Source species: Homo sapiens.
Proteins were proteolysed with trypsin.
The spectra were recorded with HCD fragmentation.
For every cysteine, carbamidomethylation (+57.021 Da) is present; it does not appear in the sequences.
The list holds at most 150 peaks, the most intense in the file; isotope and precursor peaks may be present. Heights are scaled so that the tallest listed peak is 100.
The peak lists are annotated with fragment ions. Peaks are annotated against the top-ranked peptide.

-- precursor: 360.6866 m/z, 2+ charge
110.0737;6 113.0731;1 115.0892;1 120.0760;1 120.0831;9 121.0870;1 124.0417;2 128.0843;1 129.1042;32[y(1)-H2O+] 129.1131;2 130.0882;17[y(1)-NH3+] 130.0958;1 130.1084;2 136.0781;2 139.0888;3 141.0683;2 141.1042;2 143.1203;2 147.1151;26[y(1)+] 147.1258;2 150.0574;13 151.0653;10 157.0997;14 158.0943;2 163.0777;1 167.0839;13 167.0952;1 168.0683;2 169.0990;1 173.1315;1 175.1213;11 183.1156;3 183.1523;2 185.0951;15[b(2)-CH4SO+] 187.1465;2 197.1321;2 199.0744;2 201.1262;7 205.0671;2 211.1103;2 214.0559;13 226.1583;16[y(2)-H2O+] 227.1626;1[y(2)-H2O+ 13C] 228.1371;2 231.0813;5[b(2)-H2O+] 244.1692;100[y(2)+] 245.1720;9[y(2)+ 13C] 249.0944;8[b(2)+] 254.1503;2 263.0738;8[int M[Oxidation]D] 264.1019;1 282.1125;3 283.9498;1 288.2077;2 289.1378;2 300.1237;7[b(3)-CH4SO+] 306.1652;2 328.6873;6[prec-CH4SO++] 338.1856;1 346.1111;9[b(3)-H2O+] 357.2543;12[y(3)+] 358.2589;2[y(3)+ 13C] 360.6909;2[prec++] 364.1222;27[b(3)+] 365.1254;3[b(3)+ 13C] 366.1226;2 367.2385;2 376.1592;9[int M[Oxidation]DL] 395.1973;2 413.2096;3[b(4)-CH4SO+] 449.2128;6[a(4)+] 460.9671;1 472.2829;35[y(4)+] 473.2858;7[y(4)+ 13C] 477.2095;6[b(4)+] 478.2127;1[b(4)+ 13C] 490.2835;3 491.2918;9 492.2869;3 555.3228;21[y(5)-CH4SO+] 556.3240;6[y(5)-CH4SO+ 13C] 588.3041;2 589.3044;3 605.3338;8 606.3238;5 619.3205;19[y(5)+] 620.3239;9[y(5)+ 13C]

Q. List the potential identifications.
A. TM[Oxidation]DLPK
Confidence: confident

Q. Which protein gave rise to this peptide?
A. Methyl-CpG-binding domain protein 3 (MBD3, O95983), residues 158 to 163.

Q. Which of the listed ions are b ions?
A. b2, b3 and b4.

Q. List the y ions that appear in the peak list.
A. y1, y2, y3, y4 and y5.

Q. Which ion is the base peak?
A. What appears at m/z 244.1692 is y(2)+, namely the last 2 residues (PK), charge 1+.